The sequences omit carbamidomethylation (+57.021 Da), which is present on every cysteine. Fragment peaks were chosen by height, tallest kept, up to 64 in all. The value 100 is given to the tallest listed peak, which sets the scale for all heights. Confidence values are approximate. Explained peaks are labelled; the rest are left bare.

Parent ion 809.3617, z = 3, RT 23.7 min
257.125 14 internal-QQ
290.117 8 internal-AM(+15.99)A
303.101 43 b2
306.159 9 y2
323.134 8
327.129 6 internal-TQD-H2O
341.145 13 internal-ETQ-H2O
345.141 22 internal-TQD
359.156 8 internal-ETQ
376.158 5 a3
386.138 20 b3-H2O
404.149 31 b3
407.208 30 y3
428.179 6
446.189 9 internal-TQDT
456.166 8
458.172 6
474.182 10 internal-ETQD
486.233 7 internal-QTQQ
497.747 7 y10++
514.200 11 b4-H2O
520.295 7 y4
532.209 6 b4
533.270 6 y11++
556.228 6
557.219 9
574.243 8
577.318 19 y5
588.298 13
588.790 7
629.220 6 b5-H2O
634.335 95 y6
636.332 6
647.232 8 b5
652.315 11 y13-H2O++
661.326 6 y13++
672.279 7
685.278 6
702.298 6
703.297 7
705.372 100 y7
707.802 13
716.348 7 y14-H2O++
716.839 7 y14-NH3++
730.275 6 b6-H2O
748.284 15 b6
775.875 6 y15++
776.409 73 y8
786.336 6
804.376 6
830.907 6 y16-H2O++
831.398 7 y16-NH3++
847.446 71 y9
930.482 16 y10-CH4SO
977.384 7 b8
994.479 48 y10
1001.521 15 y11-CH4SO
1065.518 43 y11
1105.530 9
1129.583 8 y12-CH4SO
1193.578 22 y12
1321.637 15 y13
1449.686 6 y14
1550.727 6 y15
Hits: {"(+42.01)-METQDTQTQQQAM(+15.99)AAAGGITMR": "99%"}
Chemical formula: C95H160N30O38S3
Error: -1.6 ppm
Bonds covered: 19 of 21
Source protein: Small ribosomal subunit protein uS2 (rpsB, A0A7Y4IPI6)
Species: Myxococcus xanthus
Precursor neutral mass: 2425.063 Da

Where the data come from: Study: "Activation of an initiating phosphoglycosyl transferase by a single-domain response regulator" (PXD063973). Species of origin: Myxococcus xanthus DK 1622. Sample conditions: strain: DK1622 background; material: cells. The digest was prepared with trypsin. Precursors were fragmented using HCD; instrument: Orbitrap Exploris 480.